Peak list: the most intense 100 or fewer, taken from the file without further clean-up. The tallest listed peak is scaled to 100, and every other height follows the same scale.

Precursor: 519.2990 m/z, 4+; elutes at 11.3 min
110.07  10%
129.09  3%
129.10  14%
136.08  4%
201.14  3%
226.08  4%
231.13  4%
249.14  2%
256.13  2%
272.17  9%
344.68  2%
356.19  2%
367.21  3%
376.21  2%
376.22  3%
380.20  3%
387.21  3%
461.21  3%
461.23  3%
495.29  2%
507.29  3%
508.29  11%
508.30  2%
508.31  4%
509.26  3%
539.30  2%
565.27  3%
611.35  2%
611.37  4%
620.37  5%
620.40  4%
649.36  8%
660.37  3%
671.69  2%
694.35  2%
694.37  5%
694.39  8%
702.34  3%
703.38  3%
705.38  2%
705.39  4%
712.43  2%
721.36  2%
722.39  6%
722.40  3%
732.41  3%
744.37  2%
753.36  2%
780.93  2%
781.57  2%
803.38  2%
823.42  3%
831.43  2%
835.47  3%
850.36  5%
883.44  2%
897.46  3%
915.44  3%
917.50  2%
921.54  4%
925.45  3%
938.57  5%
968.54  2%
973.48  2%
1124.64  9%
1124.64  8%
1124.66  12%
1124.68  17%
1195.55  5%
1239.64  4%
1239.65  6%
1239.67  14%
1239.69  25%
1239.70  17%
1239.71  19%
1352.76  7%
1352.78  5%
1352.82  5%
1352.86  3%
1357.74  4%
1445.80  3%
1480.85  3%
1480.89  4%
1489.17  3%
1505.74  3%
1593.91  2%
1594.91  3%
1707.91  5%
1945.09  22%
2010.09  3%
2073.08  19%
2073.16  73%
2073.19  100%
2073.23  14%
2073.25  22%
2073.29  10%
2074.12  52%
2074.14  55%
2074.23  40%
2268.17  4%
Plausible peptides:
  KHTLNQIDSVKVWPRRP - 90%
Chemical formula: C93H152N30O24
Calculated monoisotopic mass: 2073.1596 Da
Precursor error: +3.5 ppm
Share of listed intensity explained: 13%
Cleavages seen: 9 of 16
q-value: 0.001
Organism: Bos taurus
Precursor neutral mass: 2073.167 Da
Order not fixed by the main ion series: H2-T3, S9-V10, K11-R15, R16-P17
Fragment matches: 110.07 [H immonium], 249.14 [b2-NH3], 272.17 [y2], 367.21 [b3], 508.30 [y4-NH3], 611.35 [y10-H2O^2], 649.36 [y16^3], 694.37 [y5-NH3], 705.38 [b6-NH3], 722.39 [b6], 732.41 [y12-NH3^2], 835.47 [b7], 921.54 [y7-NH3], 938.57 [y7], 1124.66 [y9], 1239.70 [y10], 1352.78 [y11], 1480.85 [y12], 1594.91 [y13]

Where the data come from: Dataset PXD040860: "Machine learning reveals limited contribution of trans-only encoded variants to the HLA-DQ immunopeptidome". Taxon: Homo sapiens. The sample: run type: fraction series; strain: IHW09052; material: HLA-homozygous B lymphoblastoid cells; medium: RPMI with 15% fetal bovine serum and sodium pyruvate; extract: HLA-DQ-bound peptides (SPVL3 antibody affinity eluate); fraction: RP-HPLC fraction 20. There was no protease digestion in this experiment. The instrument was TripleTOF 5600.